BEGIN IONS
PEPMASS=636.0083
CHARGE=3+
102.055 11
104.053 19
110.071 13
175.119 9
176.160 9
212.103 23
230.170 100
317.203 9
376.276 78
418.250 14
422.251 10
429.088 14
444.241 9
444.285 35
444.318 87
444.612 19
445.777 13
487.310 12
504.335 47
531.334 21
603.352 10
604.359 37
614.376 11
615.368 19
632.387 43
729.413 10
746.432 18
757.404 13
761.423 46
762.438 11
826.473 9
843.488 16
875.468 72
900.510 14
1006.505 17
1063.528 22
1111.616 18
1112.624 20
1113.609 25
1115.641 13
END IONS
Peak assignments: 102.055 imm. E | 104.053 imm. M | 212.103 internal PN | 230.170 tag ion | 317.203 b1 | 376.276 y1 | 418.250 b2 | 422.251 y5^2 | 487.310 y2-17 | 504.335 y2 | 531.334 b3 | 614.376 b4-18 | 615.368 y3-17 | 632.387 b4 | 729.413 y4-17 | 746.432 y4 | 761.423 b5 | 843.488 y5 | 875.468 b6 | 900.510 y6 | 1006.505 b7 | 1063.528 b8
Peptide candidates:
1. [TMT6plex]-STLTENMGPNQQK[TMT6plex]	0.99
Chemical formula: C74[13C]8H138N20[15N]2O27S; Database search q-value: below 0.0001; Protein: E3 SUMO-protein ligase RanBP2 (Ranbp2, A0A8I5YC36); Protein positions: 1103-1115; Stretches of unproven order: N10-Q11

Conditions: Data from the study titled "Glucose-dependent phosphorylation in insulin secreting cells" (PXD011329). The sample was sourced from Rattus norvegicus. Sample details: strain: INS-1E; material: cell lysate; medium: Krebs-Ringer bicarbonate HEPES buffer; multiplexed conditions: high glucose 16.7 mM and low glucose 2.5 mM at 5, 30 and 60 min. The digestion used trypsin. Mass spectrometer: LTQ Orbitrap Elite.